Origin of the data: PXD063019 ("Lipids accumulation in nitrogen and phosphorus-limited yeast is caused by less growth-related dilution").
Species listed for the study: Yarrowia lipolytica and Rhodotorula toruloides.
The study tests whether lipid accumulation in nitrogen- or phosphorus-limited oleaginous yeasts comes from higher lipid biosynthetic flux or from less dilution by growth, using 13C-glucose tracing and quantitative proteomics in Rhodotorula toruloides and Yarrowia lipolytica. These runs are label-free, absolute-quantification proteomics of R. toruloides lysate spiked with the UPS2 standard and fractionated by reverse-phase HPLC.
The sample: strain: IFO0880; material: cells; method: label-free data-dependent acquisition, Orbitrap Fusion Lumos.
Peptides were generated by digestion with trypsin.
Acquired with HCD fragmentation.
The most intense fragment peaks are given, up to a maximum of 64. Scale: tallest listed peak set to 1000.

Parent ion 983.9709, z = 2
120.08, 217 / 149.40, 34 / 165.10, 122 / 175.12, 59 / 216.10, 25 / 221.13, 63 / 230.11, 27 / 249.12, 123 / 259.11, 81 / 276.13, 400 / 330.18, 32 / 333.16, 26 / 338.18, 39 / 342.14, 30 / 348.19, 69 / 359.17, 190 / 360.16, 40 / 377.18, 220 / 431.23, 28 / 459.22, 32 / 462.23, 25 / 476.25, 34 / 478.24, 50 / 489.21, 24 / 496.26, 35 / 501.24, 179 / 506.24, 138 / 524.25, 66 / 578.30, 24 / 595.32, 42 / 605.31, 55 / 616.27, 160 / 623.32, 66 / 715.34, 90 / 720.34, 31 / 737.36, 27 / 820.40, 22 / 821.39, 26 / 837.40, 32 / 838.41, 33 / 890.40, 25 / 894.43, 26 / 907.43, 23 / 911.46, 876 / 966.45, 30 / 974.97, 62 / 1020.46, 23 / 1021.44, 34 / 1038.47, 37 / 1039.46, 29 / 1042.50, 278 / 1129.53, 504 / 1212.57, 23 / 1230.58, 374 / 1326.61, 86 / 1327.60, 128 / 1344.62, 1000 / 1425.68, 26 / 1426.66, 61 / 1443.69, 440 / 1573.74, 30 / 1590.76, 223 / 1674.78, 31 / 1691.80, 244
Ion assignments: 175.12 is y1, 338.18 is y2, 501.24 is y3, 616.27 is y4, 715.34 is y5, 911.46 is y7, 1042.50 is y8, 1129.53 is y9, 1230.58 is y10, 1344.62 is y11, 1443.69 is y12, 1590.76 is y13, 1691.80 is y14, 276.13 is b2, 377.18 is b3, 524.25 is b4, 623.32 is b5, 737.36 is b6, 838.41 is b7, 894.43 is y7-NH3, 1212.57 is y10-H2O, 1326.61 is y11-H2O, 1327.60 is y11-NH3, 1425.68 is y12-H2O, 1426.66 is y12-NH3, 1573.74 is y13-NH3, 1674.78 is y14-NH3, 837.40 is y14-H2O++, 259.11 is b2-NH3, 359.17 is b3-H2O, 360.16 is b3-NH3, 506.24 is b4-H2O, 605.31 is b5-H2O, 720.34 is b6-NH3, 820.40 is b7-H2O, 821.39 is b7-NH3, 907.43 is b8-H2O, 1038.47 is b9-H2O, 1039.46 is b9-NH3, 496.26 is a4, 595.32 is a5, 974.97 is p-H2O++, 216.10 is int(NT), 221.13 is int(TF-CO), 230.11 is int(QT), 249.12 is int(TF), 330.18 is int(TFV-H2O), 348.19 is int(TFV), 462.23 is int(TFVN), 476.25 is int(QTFV), 120.08 is immonium F
Best match: FQTFVNTSMPVVDYYR, probability 0.99
Modified residues: none
Precursor error: -1.1 ppm
Intensity explained: 94%
Cleavages seen: 13 of 15
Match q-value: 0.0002
Observed mass: 1965.927 Da